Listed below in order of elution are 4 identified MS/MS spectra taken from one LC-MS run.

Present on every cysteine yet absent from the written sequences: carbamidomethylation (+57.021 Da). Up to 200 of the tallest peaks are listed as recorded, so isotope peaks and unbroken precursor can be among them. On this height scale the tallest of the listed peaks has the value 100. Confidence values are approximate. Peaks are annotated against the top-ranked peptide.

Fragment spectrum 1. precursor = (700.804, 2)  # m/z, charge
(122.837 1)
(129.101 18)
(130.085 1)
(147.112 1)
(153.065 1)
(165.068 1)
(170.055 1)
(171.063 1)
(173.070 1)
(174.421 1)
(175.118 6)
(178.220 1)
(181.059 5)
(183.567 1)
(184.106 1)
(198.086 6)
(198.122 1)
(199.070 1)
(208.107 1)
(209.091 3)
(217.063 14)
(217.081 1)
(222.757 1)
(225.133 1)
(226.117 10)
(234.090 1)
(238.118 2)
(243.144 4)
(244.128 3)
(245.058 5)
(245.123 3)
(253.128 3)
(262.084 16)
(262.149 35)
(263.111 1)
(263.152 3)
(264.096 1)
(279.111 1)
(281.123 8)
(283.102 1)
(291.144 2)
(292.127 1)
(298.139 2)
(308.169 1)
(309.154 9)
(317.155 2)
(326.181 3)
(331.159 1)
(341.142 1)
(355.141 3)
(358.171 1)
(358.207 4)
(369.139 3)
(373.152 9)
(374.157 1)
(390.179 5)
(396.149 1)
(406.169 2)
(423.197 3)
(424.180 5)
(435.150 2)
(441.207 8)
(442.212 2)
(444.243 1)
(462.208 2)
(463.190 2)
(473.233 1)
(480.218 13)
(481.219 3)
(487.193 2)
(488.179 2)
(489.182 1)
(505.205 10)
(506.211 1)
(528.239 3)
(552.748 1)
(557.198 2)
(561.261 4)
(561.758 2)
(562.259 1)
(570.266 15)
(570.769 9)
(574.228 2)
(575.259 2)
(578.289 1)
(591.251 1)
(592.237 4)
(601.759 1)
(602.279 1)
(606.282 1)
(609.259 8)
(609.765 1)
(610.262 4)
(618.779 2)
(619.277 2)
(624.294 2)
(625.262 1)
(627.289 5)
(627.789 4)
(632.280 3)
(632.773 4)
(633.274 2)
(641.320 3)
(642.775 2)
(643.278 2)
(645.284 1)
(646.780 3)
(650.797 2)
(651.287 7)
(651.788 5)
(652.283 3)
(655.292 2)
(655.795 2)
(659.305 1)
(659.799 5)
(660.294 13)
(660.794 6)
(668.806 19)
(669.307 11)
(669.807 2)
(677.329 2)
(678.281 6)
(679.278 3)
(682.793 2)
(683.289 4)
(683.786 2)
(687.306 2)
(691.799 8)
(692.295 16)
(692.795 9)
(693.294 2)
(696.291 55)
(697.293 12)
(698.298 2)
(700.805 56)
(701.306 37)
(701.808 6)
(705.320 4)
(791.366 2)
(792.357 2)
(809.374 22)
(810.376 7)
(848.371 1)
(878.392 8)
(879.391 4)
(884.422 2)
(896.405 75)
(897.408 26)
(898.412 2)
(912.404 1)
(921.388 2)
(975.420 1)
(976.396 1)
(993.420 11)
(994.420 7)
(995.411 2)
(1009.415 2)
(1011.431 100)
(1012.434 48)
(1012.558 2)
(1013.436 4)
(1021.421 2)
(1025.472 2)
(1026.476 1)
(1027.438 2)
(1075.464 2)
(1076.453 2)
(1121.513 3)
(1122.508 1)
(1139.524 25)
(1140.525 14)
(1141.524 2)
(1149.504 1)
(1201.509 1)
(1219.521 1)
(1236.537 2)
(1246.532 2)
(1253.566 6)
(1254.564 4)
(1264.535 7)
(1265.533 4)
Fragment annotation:
175.118  y1
262.149  y2
480.218  y3
609.259  y4
696.291  y5
809.374  y6
896.405  y7
1011.431  y8
1139.524  y9
570.266  y9^2
1253.566  y10
627.289  y10^2
262.084  b2
390.179  b3
505.205  b4
592.237  b5
705.320  b6
792.357  b7
921.388  b8
245.123  y2-17
462.208  y3-18
463.190  y3-17
591.251  y4-18
678.281  y5-18
791.366  y6-18
878.392  y7-18
993.420  y8-18
1121.513  y9-18
561.261  y9-18^2
1236.537  y10-17
618.779  y10-17^2
198.086  b2-64
245.058  b2-17
326.181  b3-64
373.152  b3-17
441.207  b4-64
487.193  b4-18
488.179  b4-17
528.239  b5-64
574.228  b5-18
641.320  b6-64
687.306  b6-18
1075.464  b9-64
234.090  a2
677.329  a6
668.806  prec-64^2
691.799  prec-18^2
692.295  prec-17^2
700.805  prec^2
199.070  int(SE-18)
217.081  int(SE)
243.144  int(NK)
244.128  int(KD)
331.159  int(KDS)
358.171  int(NKD)
435.150  int(SEW[Dioxidation])
444.243  int(KDSI)
263.152  y2+i
374.157  b3-17+i
442.212  b4-64+i
481.219  y3+i
489.182  b4-17+i
506.211  b4+i
561.758  y9-18^2+i
562.259  y9-18^2+2i
570.769  y9^2+i
610.262  y4+i
619.277  y10-17^2+i
627.789  y10^2+i
669.307  prec-64^2+i
669.807  prec-64^2+2i
679.278  y5-18+i
692.795  prec-17^2+i
693.294  prec-17^2+2i
697.293  y5+i
698.298  y5+2i
701.306  prec^2+i
701.808  prec^2+2i
810.376  y6+i
879.391  y7-18+i
897.408  y7+i
898.412  y7+2i
994.420  y8-18+i
1012.434  y8+i
1013.436  y8+2i
1122.508  y9-18+i
1140.525  y9+i
1141.524  y9+2i
1254.564  y10+i
Candidates:
1) M[Oxidation]NKDSISEW[Dioxidation]SR: 0.90

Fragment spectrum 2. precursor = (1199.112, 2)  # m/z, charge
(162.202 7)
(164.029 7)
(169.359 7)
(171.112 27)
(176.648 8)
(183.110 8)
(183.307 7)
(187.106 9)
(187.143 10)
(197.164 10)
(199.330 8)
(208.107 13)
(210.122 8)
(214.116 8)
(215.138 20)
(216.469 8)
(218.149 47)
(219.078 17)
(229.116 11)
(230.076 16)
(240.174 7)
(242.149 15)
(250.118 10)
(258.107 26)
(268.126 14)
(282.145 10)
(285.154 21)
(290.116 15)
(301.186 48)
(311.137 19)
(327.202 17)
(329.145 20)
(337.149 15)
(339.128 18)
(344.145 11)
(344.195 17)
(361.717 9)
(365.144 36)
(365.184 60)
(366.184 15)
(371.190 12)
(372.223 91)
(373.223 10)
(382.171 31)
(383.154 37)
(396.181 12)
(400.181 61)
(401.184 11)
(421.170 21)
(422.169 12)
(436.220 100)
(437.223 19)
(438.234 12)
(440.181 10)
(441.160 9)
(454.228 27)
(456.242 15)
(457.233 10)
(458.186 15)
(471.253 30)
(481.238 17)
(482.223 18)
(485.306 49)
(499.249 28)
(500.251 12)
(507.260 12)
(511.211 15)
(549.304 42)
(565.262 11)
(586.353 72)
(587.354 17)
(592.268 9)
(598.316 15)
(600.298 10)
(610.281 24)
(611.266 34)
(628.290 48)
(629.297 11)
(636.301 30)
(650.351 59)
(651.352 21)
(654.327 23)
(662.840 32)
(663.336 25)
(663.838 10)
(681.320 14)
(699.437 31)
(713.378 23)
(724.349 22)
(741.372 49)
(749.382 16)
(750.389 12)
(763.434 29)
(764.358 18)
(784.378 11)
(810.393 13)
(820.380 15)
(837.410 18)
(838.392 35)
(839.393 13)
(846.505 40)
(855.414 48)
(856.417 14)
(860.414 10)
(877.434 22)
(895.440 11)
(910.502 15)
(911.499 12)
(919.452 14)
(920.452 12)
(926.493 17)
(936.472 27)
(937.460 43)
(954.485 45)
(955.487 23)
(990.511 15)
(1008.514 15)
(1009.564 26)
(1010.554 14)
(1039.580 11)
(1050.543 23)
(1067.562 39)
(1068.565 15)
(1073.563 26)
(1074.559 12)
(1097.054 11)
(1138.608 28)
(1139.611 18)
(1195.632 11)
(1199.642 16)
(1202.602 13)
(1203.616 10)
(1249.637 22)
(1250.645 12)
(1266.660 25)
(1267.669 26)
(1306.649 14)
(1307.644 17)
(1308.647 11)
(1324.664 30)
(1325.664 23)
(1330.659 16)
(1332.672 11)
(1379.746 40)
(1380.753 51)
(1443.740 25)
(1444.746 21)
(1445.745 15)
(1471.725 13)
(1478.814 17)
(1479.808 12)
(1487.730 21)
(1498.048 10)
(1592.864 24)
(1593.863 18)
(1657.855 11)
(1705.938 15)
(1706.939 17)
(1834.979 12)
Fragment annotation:
218.149  y2
365.184  y3
436.220  y4
549.304  y5
650.351  y6
763.434  y7
910.502  y8
1073.563  y9
1202.602  y10
1330.659  y11
1443.740  y12
171.112  b1
285.154  b2
400.181  b3
499.249  b4
628.290  b5
741.372  b6
855.414  b7
954.485  b8
1067.562  b9
1195.632  b10
598.316  b10^2
1324.664  b11
662.840  b11^2
1487.730  b12
301.186  y3-64
372.223  y4-64
485.306  y5-64
586.353  y6-64
699.437  y7-64
846.505  y8-64
1009.564  y9-64
1138.608  y10-64
1266.660  y11-64
1379.746  y12-64
713.378  y12-18^2
1478.814  y13-64
1592.864  y14-64
1705.938  y15-64
1834.979  y16-64
268.126  b2-17
382.171  b3-18
383.154  b3-17
481.238  b4-18
482.223  b4-17
610.281  b5-18
611.266  b5-17
724.349  b6-17
837.410  b7-18
838.392  b7-17
936.472  b8-18
937.460  b8-17
1050.543  b9-17
1306.649  b11-18
1307.644  b11-17
654.327  b11-17^2
1008.514  b17-17^2
471.253  a4
600.298  a5
926.493  a8
187.143  int(LT-28)
214.116  int(NV)
215.138  int(LT)
219.078  int(AM[Oxidation])
229.116  int(VE)
230.076  int(ND)
242.149  int(LQ)
258.107  int(QE)
290.116  int(AM[Oxidation]A)
311.137  int(YF)
327.202  int(LNV)
329.145  int(NDV)
344.145  int(DVE)
371.190  int(LQE)
421.170  int(QEY)
422.169  int(EYF-18)
440.181  int(EYF)
456.242  int(VELN)
458.186  int(NDVE)
366.184  y3+i
373.223  y4-64+i
401.184  b3+i
437.223  y4+i
500.251  b4+i
587.354  y6-64+i
629.297  b5+i
651.352  y6+i
663.336  b11^2+i
663.838  b11^2+2i
839.393  b7-17+i
856.417  b7+i
911.499  y8+i
955.487  b8+i
1068.565  b9+i
1074.559  y9+i
1139.611  y10-64+i
1267.669  y11-64+i
1308.647  b11-17+i
1325.664  b11+i
1380.753  y12-64+i
1444.746  y12+i
1445.745  y12+2i
1479.808  y13-64+i
1593.863  y14-64+i
1706.939  y15-64+i
Candidates:
1) [Acetyl]-KNDVELNVLQEYFLTIAM[Oxidation]AK: 0.90

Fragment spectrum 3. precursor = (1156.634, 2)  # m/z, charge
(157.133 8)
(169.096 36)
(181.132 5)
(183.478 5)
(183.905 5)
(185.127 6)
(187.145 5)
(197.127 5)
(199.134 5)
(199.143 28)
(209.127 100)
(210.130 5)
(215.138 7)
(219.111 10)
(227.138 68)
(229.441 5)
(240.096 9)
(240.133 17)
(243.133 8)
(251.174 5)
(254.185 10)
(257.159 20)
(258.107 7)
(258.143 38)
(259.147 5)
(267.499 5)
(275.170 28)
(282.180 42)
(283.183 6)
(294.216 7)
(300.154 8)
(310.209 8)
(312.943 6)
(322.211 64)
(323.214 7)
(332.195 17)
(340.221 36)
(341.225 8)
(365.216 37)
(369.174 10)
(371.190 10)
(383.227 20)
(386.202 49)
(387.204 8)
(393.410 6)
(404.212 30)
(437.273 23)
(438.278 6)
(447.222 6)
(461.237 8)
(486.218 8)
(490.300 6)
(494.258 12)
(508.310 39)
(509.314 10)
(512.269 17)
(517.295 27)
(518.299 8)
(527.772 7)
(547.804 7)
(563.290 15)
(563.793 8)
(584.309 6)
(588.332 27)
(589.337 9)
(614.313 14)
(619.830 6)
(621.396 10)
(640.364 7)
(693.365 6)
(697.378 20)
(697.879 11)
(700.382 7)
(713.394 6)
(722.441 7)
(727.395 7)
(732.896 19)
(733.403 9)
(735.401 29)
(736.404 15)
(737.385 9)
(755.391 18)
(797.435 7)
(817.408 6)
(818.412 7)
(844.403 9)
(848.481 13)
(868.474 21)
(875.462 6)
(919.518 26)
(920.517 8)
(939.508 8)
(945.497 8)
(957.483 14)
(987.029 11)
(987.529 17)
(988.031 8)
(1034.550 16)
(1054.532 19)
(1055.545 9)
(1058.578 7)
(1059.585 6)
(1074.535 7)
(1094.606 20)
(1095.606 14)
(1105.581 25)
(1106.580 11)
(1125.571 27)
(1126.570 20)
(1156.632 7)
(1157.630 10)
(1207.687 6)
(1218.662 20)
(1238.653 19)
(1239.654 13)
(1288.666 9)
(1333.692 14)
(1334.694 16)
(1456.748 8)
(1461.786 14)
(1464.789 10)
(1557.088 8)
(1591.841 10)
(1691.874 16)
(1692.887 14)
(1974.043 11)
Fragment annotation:
275.170  y2
404.212  y3
517.295  y4
588.332  y5
735.401  y6
848.481  y7
919.518  y8
1034.550  y9
1105.581  y10
1218.662  y11
1333.692  y12
1461.786  y13
1691.874  y15
987.029  y18^2
227.138  b2
340.221  b3
437.273  b4
508.310  b5
621.396  b6
722.441  b7
1094.606  b10
547.804  b10^2
1207.687  b11
697.378  b13^2
1464.789  b14
732.896  b14^2
257.159  y2-18
258.143  y2-17
386.202  y3-18
209.127  b2-18
322.211  b3-18
490.300  b5-18
199.143  a2
1156.632  prec^2
157.133  int(AL-28)
169.096  int(PA)
185.127  int(AL)
187.145  int(LT-28)
197.127  int(LT-18)
215.138  int(LT)
219.111  int(FA)
240.096  int(EQ-18)
243.133  int(IE)
258.107  int(EQ)
282.180  int(LPA)
300.154  int(DIA)
332.195  int(AIF)
371.190  int(IEQ)
383.227  int(PALT)
447.222  int(DAIF)
461.237  int(FAIE)
512.269  int(PALTE)
640.364  int(PALTEK)
210.130  b2-18+i
259.147  y2-17+i
283.183  int(LPA)+i
323.214  b3-18+i
341.225  b3+i
387.204  y3-18+i
438.278  b4+i
509.314  b5+i
518.299  y4+i
589.337  y5+i
697.879  b13^2+i
733.403  b14^2+i
736.404  y6+i
920.517  y8+i
987.529  y18^2+i
988.031  y18^2+2i
1095.606  b10+i
1106.580  y10+i
1334.694  y12+i
1692.887  y15+i
Candidates:
1) [Delta:H(2)C(2)]-ISLPALTEKDIADAIFAIEQK: 0.90

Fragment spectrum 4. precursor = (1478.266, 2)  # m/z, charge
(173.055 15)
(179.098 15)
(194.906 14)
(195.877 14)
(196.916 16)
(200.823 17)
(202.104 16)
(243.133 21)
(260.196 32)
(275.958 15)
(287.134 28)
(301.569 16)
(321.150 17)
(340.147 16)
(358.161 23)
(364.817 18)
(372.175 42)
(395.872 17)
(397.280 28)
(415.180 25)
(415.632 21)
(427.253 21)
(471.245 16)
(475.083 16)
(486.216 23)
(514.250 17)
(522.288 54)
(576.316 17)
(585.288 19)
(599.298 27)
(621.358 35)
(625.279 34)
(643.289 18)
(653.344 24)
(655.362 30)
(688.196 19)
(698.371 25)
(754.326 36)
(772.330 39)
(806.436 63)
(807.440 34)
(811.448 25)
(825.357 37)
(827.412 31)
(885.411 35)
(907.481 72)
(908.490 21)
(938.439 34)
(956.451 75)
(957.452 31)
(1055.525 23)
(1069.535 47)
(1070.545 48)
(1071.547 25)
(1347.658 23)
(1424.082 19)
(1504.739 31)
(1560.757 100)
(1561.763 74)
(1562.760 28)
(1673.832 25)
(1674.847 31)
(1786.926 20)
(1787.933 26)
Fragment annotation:
260.196  y2
522.288  y4
621.358  y5
806.436  y7
907.481  y8
1070.545  y9
1347.658  y11
1560.757  y14
1673.832  y15
1786.926  y16
243.133  b2
372.175  b3
471.245  b4
643.289  b6
772.330  b7
885.411  b8
956.451  b9
1069.535  b10
625.279  b6-18
754.326  b7-18
938.439  b9-18
173.055  int(GD)
287.134  int(TGQ)
340.147  int(EEV-18)
358.161  int(EEV)
397.280  int(LALV)
415.180  int(EEVG)
427.253  int(ELAL)
807.440  y7+i
908.490  y8+i
957.452  b9+i
1071.547  y9+i
1561.763  y14+i
1562.760  y14+2i
1674.847  y15+i
1787.933  y16+i
Candidates:
1) IEEVGDELALVLIGGVNYYTGQVFDIK isolated at M+1: 0.99

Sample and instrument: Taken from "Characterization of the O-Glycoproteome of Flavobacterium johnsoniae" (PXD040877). Sampled organism(s): Flavobacterium johnsoniae UW101. enzyme=trypsin. Acquisition was done on Orbitrap Fusion Lumos.